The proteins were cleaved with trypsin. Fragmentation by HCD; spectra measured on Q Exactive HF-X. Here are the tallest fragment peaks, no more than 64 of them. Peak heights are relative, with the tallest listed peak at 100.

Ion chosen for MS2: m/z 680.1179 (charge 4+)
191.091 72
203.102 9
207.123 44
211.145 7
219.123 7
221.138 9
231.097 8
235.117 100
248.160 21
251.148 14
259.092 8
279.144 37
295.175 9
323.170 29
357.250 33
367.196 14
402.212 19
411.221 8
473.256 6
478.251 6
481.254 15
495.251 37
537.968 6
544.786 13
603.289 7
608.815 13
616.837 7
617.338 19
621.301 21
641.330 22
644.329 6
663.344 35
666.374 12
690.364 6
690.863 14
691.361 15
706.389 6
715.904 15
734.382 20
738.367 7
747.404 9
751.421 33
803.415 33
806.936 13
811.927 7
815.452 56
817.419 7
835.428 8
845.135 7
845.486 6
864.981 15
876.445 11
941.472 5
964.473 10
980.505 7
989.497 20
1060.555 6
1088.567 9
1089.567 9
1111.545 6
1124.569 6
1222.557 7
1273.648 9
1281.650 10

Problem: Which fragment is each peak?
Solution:
357.250  y(3)
616.837  y(10)^2
666.374  y(11)^2
715.904  y(12)^2
751.421  y(13)^2
815.452  y(14)^2
747.404  y(19)^3
845.135  y(21)^3
478.251  b(4)
803.415  b(7)
402.212  b(7)^2
989.497  b(8)
495.251  b(8)^2
1088.567  b(9)
544.786  b(9)^2
608.815  b(10)^2
644.329  b(11)^2
1124.569  b(19)^2
806.936  y(14)-NH3^2
1089.567  b(9) 13C

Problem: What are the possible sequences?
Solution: (ac)-AAHRPVEWVQAVVSRFDEQLPIK
Confidence in the match: confident, 99%

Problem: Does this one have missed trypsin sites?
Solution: 1 (after R15).